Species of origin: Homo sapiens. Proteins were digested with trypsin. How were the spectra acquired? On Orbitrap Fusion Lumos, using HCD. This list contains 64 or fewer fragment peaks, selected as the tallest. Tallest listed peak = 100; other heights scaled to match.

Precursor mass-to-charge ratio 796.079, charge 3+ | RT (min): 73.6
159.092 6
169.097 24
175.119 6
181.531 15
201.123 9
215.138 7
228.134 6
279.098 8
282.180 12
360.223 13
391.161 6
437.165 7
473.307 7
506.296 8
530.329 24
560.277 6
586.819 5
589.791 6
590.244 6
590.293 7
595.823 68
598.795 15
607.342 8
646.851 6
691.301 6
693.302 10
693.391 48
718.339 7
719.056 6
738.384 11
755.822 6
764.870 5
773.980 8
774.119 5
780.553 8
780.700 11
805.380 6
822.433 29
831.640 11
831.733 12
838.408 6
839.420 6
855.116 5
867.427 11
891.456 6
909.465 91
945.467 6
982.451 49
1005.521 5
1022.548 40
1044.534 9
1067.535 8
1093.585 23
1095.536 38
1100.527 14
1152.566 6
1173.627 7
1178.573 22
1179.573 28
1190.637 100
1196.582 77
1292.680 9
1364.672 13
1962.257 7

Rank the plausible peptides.
KYTLTMEDLTPALSEYGINVK [99%]

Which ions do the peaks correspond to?
- y3, 360.223
- y4, 473.307
- y5, 530.329
- y6, 693.391
- y7, 822.433
- y8, 909.465
- y9, 1022.548
- y10, 1093.585
- y11, 1190.637
- y11(2+), 595.823
- b4, 506.296
- b5, 607.342
- b6, 738.384
- b7, 867.427
- b8, 982.451
- b9, 1095.536
- b10, 1196.582
- b10(2+), 598.795
- b12, 1364.672
- y8-H2O, 891.456
- y9-NH3, 1005.521
- y11-H2O(2+), 586.819
- b10-H2O, 1178.573
- b10-H2O(2+), 589.791
- b15-H2O(2+), 838.408
- a9, 1067.535
- PA internal, 169.097
- LS internal, 201.123
- TL internal, 215.138
- IN internal, 228.134
- PAL internal, 282.180
- SEYG internal, 437.165
- b10-H2O(2+)+i, 590.293
- b10-H2O+i, 1179.573

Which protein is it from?
Transcription initiation factor TFIID subunit 10 (TAF10, Q12962), residues 192 to 212.

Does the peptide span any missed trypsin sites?
n = 1; after K1.